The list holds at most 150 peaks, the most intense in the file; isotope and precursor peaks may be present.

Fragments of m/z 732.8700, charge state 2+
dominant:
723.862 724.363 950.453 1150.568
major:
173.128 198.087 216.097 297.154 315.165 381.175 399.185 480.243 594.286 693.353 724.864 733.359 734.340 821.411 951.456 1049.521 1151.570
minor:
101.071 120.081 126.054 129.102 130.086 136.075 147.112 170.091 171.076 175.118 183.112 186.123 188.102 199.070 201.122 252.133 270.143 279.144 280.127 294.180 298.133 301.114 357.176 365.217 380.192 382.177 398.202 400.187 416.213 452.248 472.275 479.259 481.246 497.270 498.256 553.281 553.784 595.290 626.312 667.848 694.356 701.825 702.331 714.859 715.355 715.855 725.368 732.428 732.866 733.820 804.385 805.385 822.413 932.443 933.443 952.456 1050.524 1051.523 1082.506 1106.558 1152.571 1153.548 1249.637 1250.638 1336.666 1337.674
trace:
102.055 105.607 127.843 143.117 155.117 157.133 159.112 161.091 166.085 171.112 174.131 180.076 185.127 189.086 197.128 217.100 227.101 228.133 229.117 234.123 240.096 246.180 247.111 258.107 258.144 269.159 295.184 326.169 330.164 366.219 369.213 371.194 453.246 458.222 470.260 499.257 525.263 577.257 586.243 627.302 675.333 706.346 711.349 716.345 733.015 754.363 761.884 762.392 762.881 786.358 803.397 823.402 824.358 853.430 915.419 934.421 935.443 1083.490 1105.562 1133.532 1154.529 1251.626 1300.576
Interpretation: QSVTVEQVNDAFK
Probability: 99%
Lower-ranked matches: none
Chemical formula: C63H101N17O23 | Calculated monoisotopic mass: 1463.7256 Da | Precursor error: -0.1 ppm | Matched intensity: 73% | Neutral mass: 1463.725 Da | Order not shown by the fragments: none
Assigned peaks:
| m/z | ion |
|---|---|
| 101.071 | a_1 |
| 102.055 | immonium E |
| 120.081 | immonium F |
| 129.102 | y_1-H2O |
| 130.086 | y_1-NH3 |
| 147.112 | y_1 |
| 173.128 | internal VT-CO |
| 174.131 | internal VT-CO isotope |
| 183.112 | internal VT-H2O |
| 188.102 | a_2 |
| 198.087 | b_2-H2O |
| 199.070 | b_2-NH3 |
| 201.122 | internal VT |
| 216.097 | b_2 |
| 217.100 | b_2 isotope |
| 228.133 | internal QV |
| 229.117 | internal VE |
| 240.096 | internal EQ-H2O |
| 258.107 | internal EQ |
| 294.180 | y_2 |
| 295.184 | y_2 isotope |
| 297.154 | b_3-H2O |
| 301.114 | internal NDA |
| 315.165 | b_3 |
| 330.164 | internal TVE |
| 357.176 | internal VEQ |
| 365.217 | y_3 |
| 366.219 | y_3 isotope |
| 398.202 | b_4-H2O |
| 399.185 | b_4-NH3 |
| 400.187 | b_4-NH3 isotope |
| 416.213 | b_4 |
| 458.222 | internal TVEQ |
| 480.243 | y_4 |
| 481.246 | y_4 isotope |
| 497.270 | b_5-H2O |
| 498.256 | b_5-NH3 |
| 499.257 | b_5-NH3 isotope |
| 525.263 | y_9 2+ |
| 577.257 | y_5-NH3 |
| 594.286 | y_5 |
| 595.290 | y_5 isotope |
| 626.312 | b_6-H2O |
| 627.302 | b_6-NH3 |
| 693.353 | y_6 |
| 694.356 | y_6 isotope |
| 723.862 | prec-H2O 2+ |
| 724.363 | prec-H2O 2+ isotope |
| 724.864 | prec-H2O 2+ 2nd isotope |
| 725.368 | prec-H2O 2+ 3rd isotope |
| 732.866 | prec 2+ |
| 754.363 | b_7-H2O |
| 803.397 | y_7-H2O |
| 804.385 | y_7-NH3 |
| 805.385 | y_7-NH3 isotope |
| 821.411 | y_7 |
| 822.413 | y_7 isotope |
| 853.430 | b_8-H2O |
| 932.443 | y_8-H2O |
| 933.443 | y_8-H2O isotope |
| 950.453 | y_8 |
| 951.456 | y_8 isotope |
| 952.456 | y_8 2nd isotope |
| 1049.521 | y_9 |
| 1050.524 | y_9 isotope |
| 1051.523 | y_9 2nd isotope |
| 1082.506 | b_10-H2O |
| 1083.490 | b_10-NH3 |
| 1150.568 | y_10 |
| 1151.570 | y_10 isotope |
| 1152.571 | y_10 2nd isotope |
| 1153.548 | b_11-H2O |
| 1154.529 | b_11-NH3 |
| 1249.637 | y_11 |
| 1250.638 | y_11 isotope |
| 1336.666 | y_12 |
| 1337.674 | y_12 isotope |

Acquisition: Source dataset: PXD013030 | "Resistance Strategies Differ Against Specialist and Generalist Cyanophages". Conditions of this sample: organism: Synechococcus; treatment: cyanophage infection. Proteolytic enzyme: trypsin. The spectra come from Q Exactive, and fragmentation was by HCD.